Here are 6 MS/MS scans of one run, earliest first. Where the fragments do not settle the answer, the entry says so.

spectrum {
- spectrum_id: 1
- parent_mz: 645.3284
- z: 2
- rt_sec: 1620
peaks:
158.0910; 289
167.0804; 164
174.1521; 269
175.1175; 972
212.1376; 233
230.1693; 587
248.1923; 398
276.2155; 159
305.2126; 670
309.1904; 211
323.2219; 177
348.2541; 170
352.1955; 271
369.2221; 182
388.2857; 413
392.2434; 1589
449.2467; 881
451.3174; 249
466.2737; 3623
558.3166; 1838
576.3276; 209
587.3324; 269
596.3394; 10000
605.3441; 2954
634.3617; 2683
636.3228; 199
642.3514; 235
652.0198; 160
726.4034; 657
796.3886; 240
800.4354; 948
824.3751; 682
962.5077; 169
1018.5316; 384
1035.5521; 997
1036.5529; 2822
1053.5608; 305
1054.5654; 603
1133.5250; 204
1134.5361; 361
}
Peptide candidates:
1. [TMTpro]-SPS[Phospho]PAPPPR (confidence 98%)
Calculated monoisotopic mass: 1288.6501 Da; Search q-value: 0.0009
Interpreted peaks:
y1-NH3: 158.0910
y1: 175.1175
whole tag: 305.2126
y3-NH3: 352.1955
y3: 369.2221
b1: 392.2434
y4-NH3: 449.2467
y4: 466.2737
b3-H3PO4: 558.3166
precursor-H3PO4++: 596.3394
y6: 634.3617
precursor-H2O++: 636.3228
b5-H3PO4: 726.4034
a5: 796.3886
y8-H3PO4: 800.4354
b5: 824.3751

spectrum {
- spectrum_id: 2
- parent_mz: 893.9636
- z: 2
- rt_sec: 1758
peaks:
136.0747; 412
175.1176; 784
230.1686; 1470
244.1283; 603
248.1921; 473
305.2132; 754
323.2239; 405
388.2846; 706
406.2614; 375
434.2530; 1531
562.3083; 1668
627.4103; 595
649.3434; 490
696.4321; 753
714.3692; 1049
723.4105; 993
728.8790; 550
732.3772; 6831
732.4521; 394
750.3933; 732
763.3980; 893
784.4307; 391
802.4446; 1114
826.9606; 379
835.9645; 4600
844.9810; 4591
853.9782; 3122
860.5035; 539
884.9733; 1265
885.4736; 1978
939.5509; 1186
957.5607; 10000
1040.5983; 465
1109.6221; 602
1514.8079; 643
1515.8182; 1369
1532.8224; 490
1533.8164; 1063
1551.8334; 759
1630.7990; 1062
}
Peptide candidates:
1. [TMTpro]-EQST[Phospho]PPK[TMTpro]SPQ (confidence 99%)
Calculated monoisotopic mass: 1785.9159 Da; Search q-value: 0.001
Interpreted peaks:
y2: 244.1283
whole tag: 305.2132
a1: 406.2614
b1: 434.2530
b2: 562.3083
internal PPK[TMTpro]: 627.4103
b3: 649.3434
b8-H3PO4++: 723.4105
b7++: 728.8790
b4-H3PO4: 732.3772
b8-H2O++: 763.3980
precursor-H3PO4++: 844.9810
y5: 860.5035
y6-H2O: 939.5509
y6: 957.5607
y7-H3PO4: 1040.5983

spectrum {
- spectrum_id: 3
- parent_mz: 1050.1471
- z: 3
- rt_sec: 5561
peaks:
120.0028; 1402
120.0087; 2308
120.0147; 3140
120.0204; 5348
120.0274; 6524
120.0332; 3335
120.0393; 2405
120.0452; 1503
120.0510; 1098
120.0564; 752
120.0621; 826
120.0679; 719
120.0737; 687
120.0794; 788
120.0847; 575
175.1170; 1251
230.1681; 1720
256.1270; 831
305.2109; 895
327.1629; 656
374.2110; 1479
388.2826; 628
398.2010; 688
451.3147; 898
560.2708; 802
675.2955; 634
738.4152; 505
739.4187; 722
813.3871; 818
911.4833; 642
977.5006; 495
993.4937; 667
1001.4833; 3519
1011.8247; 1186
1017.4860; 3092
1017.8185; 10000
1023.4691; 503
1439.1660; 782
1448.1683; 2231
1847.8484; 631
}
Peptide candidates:
1. [TMTpro]-YTEDLEFK[TMTpro]IS[Phospho]DEEADDADAAGR (confidence 60%)
Interpreted peaks:
Imm-F: 120.0794
y1: 175.1170
whole tag: 305.2109
y4: 374.2110
y6: 560.2708
y7: 675.2955
b4: 813.3871
precursor-H3PO4+++: 1017.4860
precursor-H3PO4+++ isotope: 1017.8185

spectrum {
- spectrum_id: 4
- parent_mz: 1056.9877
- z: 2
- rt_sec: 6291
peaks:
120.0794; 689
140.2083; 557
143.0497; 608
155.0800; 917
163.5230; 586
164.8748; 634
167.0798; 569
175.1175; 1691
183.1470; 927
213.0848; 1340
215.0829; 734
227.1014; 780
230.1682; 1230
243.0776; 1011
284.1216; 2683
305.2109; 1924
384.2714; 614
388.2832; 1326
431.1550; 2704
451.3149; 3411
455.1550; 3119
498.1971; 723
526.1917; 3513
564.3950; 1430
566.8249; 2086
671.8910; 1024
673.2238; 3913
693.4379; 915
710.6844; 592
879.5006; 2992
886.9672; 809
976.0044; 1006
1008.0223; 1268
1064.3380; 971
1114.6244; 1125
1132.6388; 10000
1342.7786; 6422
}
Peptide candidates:
1. [Acetyl]-S[Phospho]MPDAM[Oxidation]PLPGVGEELK[TMTpro] (confidence 99%)
Calculated monoisotopic mass: 2111.9845 Da
Interpreted peaks:
internal PG: 155.0800
internal PD: 213.0848
b2-H3PO4: 243.0776
internal PDA: 284.1216
whole tag: 305.2109
internal PDAM[Oxidation]: 431.1550
y1: 451.3149
b4-H3PO4: 455.1550
b5-H3PO4: 526.1917
y2: 564.3950
y8++: 566.8249
y10++: 671.8910
b6-H3PO4: 673.2238
y3: 693.4379
y5: 879.5006
y14++: 886.9672
y8-H2O: 1114.6244
y8: 1132.6388
y10: 1342.7786

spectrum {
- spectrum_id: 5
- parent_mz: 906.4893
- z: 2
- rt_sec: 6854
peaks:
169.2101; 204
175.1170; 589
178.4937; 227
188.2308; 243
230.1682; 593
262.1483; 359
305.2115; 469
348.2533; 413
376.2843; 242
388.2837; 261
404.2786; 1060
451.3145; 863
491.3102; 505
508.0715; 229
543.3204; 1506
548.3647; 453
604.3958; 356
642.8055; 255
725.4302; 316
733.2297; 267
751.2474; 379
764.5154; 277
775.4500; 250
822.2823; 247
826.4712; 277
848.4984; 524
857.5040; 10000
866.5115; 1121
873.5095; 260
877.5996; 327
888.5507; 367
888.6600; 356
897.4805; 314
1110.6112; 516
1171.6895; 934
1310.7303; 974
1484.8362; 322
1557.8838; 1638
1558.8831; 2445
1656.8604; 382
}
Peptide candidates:
1. [TMTpro]-VSIGNITLS[Phospho]PAISR (confidence 98%)
Calculated monoisotopic mass: 1810.9879 Da
Interpreted peaks:
y1: 175.1170
y2: 262.1483
whole tag: 305.2115
a1: 376.2843
b1: 404.2786
b2: 491.3102
y5: 543.3204
b3: 604.3958
y7-H3PO4: 725.4302
b5: 775.4500
y8-H3PO4: 826.4712
precursor-H3PO4++: 857.5040
precursor-H2O++: 897.4805
y11-H3PO4: 1110.6112
b9-H3PO4: 1171.6895
y13-H3PO4: 1310.7303

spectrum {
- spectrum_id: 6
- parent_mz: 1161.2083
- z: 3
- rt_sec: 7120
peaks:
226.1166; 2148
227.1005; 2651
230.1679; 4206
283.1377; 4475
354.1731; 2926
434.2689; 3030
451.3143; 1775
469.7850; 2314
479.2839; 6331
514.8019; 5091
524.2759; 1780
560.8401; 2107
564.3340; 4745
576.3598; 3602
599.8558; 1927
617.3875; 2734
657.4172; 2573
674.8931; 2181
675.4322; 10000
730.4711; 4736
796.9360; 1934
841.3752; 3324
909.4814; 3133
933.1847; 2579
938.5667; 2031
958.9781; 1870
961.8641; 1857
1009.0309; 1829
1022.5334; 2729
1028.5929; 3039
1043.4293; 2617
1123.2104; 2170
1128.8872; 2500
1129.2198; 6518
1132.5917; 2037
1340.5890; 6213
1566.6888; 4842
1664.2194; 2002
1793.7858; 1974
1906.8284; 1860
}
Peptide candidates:
1. [TMTpro]-AQLLHALS[Phospho]LDEGGPEPEPSLSDSSSGGSFGR (confidence 90%)
Calculated monoisotopic mass: 3480.6371 Da; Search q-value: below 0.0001
Interpreted peaks:
b5++: 434.2689
b6++: 469.7850
b8-H3PO4++: 560.8401
b3: 617.3875
b10-H3PO4++: 674.8931
b4: 730.4711
y9: 841.3752
b15-H3PO4++: 909.4814
b6: 938.5667
b17-H3PO4++: 1022.5334
y11: 1043.4293
y14: 1340.5890
y16: 1566.6888
y20: 1906.8284

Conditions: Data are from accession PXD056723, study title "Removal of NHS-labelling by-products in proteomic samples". The study's record names Homo sapiens and Bos taurus. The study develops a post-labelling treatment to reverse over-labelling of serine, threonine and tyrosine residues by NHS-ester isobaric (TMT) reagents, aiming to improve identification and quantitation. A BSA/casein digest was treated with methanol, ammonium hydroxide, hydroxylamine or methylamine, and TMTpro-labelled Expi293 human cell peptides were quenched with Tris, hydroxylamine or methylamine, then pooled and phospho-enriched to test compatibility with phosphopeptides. Experimental condition: strain: Expi293; material: cell line tryptic peptides; treatment: pooled quench conditions; extract: phosphopeptide enriched (Zr IMAC); pooled channels: Tris, hydroxylamine, methylamine quench. The enzyme used for digestion was trypsin. Fragmentation: HCD; instrument: Orbitrap Ascend.